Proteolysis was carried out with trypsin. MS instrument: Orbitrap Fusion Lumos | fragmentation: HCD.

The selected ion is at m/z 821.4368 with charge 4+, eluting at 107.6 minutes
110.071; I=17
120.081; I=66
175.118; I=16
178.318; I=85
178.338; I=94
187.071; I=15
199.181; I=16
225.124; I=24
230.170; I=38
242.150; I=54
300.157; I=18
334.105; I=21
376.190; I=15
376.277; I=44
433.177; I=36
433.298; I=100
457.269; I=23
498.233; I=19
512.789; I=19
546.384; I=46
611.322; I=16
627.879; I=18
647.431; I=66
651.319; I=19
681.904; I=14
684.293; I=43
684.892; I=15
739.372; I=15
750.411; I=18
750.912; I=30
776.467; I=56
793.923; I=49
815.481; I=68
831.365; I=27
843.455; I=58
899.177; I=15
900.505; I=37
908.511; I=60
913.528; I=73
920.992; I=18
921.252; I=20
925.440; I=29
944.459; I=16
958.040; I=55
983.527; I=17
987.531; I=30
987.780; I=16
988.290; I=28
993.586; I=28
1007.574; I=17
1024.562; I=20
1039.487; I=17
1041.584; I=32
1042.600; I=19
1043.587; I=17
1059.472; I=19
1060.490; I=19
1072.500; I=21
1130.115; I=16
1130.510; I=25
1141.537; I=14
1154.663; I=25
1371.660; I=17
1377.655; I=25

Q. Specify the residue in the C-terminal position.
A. Lysine, K.

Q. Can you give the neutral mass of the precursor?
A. 3281.718 Da, found by subtracting 1.00728 from the m/z and multiplying the difference by 4.

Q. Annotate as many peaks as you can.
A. 110.071 is imm(H); 120.081 is imm(F); 187.071 is internal AD; 225.124 is b2-NH3; 230.170 is intact tag; 242.150 is b2; 300.157 is internal LDA; 334.105 is internal SMD; 376.190 is internal DFL; 376.277 is y1; 433.177 is internal VSMD; 433.298 is y2; 457.269 is y6 2+; 498.233 is internal PGSQQ; 512.789 is y7-NH3 2+; 546.384 is y3; 611.322 is b6; 647.431 is y4; 684.892 is y10 2+; 739.372 is b7; 750.411 is y11 2+; 750.912 is y11 2+ iso1; 776.467 is y5; 793.923 is y12 2+; 843.455 is y13 2+; 913.528 is y6; 925.440 is b9; 1024.562 is y7-NH3; 1041.584 is y7; 1072.500 is b10; 1154.663 is y8; 1371.660 is b13

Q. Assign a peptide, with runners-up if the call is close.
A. IQPGSQQADFLDALIVSMDVIQHETIGK(tmt)
Confidence: secure

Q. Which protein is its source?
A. X-ray repair cross-complementing protein 5 (XRCC5, P13010), residues 98 to 125.